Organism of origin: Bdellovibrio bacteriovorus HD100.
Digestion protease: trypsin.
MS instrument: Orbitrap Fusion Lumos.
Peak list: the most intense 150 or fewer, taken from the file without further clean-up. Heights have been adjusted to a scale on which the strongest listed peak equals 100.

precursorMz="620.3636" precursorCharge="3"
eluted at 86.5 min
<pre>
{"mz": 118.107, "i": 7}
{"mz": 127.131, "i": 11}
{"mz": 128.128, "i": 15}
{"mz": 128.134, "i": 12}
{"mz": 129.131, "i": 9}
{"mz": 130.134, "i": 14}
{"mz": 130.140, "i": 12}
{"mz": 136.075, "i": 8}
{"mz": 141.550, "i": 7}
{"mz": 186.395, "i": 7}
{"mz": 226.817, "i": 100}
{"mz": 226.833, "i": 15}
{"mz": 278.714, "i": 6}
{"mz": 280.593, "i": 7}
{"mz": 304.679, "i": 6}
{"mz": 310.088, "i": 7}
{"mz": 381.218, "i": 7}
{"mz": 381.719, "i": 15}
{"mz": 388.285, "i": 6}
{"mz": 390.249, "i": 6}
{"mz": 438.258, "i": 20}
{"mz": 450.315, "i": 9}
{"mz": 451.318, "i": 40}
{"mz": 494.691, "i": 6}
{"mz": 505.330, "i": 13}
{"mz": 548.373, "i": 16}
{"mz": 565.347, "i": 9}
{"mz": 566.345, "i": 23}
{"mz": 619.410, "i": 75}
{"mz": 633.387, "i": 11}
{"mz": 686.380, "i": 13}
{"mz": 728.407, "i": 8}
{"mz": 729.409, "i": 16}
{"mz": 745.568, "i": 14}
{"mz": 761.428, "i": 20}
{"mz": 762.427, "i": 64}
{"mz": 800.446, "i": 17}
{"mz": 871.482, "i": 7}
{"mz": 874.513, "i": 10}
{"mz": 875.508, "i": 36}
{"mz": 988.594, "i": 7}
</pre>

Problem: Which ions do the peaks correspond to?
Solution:
  127.131 tag reporter
  128.128 tag reporter
  128.134 tag reporter
  129.131 tag reporter
  130.134 tag reporter
  130.140 tag reporter
  136.075 immonium Y
  451.318 y1
  505.330 b2
  566.345 y2
  633.387 b3
  729.409 y3
  762.427 b4
  800.446 y4
  871.482 y5
  875.508 b5
  988.594 b6

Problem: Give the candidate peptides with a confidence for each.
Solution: [TMTpro]-SLQELLAAYDK[TMTpro] (very high, 99%)

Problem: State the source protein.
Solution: Putative inactivated Zn-dependent peptidase, PMBA ortholog (pmbA, Q6MPA0), residues 352 to 362.

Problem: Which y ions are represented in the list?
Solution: y1, y2, y3, y4 and y5.

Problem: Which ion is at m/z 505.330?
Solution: The peak at m/z 505.330 is the ion b2, which here means the first 2 residues (SL), charge 1+.